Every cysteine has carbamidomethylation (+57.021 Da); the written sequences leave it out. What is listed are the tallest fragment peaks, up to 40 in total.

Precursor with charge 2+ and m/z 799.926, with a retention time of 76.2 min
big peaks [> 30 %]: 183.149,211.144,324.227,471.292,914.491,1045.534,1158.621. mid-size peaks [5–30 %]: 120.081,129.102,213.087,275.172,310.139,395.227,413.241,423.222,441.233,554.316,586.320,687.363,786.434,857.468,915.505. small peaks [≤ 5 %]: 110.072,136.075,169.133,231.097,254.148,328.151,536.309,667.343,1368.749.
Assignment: ETPIIMGAVTDPVGAK
Posterior probability: 99%
PTMs: none
Intensity explained: 91%
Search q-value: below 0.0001
Protein match: ABC transporter substrate-binding protein (IGS65_001420, A0AAX1K2Z9)
Position in protein: 119-134
Taxon: Streptococcus mutans
Ion assignments: y5+ at 471.292 | y11+ at 1045.534 | y10+ at 914.491 | int. PI at 211.144 | int. PI-CO at 183.149 | y12+ at 1158.621 | int. PII at 324.227 | b3-H2O+ at 310.139 | b4-H2O+ at 423.222 | y7+ at 687.363 | y9+ at 857.468 | y8+ at 786.434 | b4+ at 441.233 | b2-H2O+ at 213.087 | y3+ at 275.172 | y6+ at 586.320 | a4+ at 413.241 | y1-H2O+ at 129.102 | b5+ at 554.316 | y14+ at 1368.749 | b5-H2O+ at 536.309 | b3+ at 328.151 | b2+ at 231.097 | b6-H2O+ at 667.343 | int. PVG at 254.148

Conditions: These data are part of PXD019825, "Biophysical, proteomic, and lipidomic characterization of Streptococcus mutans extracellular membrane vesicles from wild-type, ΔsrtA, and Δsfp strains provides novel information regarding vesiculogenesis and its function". The sample comes from Streptococcus mutans serotype C. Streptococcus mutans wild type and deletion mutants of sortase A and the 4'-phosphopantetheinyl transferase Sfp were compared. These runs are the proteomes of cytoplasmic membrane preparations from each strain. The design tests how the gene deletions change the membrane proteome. Sample conditions: material: cytoplasmic membrane; medium: Terleckyj defined medium; genotype: sfp deletion. enzyme=trypsin. Analysis was carried out on Q Exactive HF.